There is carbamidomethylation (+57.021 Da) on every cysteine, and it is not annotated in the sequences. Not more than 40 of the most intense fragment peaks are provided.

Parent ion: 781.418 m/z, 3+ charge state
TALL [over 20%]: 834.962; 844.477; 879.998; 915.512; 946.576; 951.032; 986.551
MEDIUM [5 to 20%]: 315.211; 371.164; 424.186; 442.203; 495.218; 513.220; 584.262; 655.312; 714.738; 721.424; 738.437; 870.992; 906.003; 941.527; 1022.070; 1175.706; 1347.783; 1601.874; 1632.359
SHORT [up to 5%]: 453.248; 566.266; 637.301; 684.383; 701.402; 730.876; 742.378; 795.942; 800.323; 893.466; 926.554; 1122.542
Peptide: DSPAAAAAPDGATATKPKP[Oxidation]PPIGPK
Confidence: 20%
Other possibilities: DSPAAAAAPDGATATKPKPP[Oxidation]PIGPK, 20%; DSPAAAAAPDGATATKPKPPP[Oxidation]IGPK, 20%; DSPAAAAAPDGATATKPKPPPIGP[Oxidation]K, 20%
Too few site-determining ions to place the modification firmly.
Precursor neutral mass: 2341.232 Da
Fragment matches for the first candidate:
ion	m/z
y17^2+	844.48
y20^2+	951.03
y19^2+	915.51
y18^2+	880.00
y21^2+	986.55
y9	946.58
y7	721.42
y18-18^2+	870.99
y22^2+	1022.07
y15^2+	738.44
y13	1347.78
b5-18	424.19
y11	1175.71
b7	584.26
b6-18	495.22
b8	655.31
y14-17^2+	701.40
internal PAAAAA	453.25
y16^2+	795.94
b7-18	566.27
b8-18	637.30

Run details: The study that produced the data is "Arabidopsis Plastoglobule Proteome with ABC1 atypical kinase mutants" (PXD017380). Sample: Arabidopsis thaliana. Sample details: strain: Col-0; time: 2.5 weeks growth; medium: soil, 16 hour photoperiod. Protease used: trypsin. The mass spectrometer used for acquisition was Q Exactive.